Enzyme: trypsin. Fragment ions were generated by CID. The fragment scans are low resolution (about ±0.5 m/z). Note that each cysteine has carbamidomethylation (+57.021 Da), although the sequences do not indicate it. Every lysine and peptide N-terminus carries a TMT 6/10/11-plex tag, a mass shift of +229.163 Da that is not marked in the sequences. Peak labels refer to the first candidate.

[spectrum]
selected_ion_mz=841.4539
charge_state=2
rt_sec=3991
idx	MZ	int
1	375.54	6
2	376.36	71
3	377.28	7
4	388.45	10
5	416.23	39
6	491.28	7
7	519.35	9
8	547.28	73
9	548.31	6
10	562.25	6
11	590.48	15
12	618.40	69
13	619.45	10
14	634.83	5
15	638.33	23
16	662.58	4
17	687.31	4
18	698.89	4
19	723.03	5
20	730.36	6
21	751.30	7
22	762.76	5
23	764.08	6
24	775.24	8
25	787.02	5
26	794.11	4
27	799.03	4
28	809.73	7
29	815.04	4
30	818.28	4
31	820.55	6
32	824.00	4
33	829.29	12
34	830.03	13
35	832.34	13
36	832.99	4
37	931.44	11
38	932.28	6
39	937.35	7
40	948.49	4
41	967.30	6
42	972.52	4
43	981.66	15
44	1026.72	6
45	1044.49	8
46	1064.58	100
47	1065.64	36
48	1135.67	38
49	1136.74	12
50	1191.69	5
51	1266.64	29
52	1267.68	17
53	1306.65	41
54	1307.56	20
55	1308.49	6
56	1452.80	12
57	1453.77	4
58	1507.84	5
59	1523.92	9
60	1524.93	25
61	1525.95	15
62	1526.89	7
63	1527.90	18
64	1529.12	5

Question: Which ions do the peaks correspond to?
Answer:
y1 +K: 376.36
y2 +D: 491.28
y3 +F: 638.33
y4 +I: 751.30
y7 +PES: 1064.58
y8 +A: 1135.67
y9 +M: 1266.64
b1 +W: 416.23
b2 +M: 547.28
b3 +A: 618.40
b6 +PES: 931.44
b7 +I: 1044.49
b8 +F: 1191.69
b9 +D: 1306.65
y5-H2O: 820.55
a2: 519.35
a4: 687.31
precursor-H2O++: 832.34
y1 isotope: 377.28
b2 isotope: 548.31
b3 isotope: 619.45
b6 isotope: 932.28
y7 isotope: 1065.64
y8 isotope: 1136.74
y9 isotope: 1267.68
b9 isotope: 1307.56

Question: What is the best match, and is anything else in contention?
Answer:
1) WMAPESIFDK, high, 99%

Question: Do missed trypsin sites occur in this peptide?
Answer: None were missed.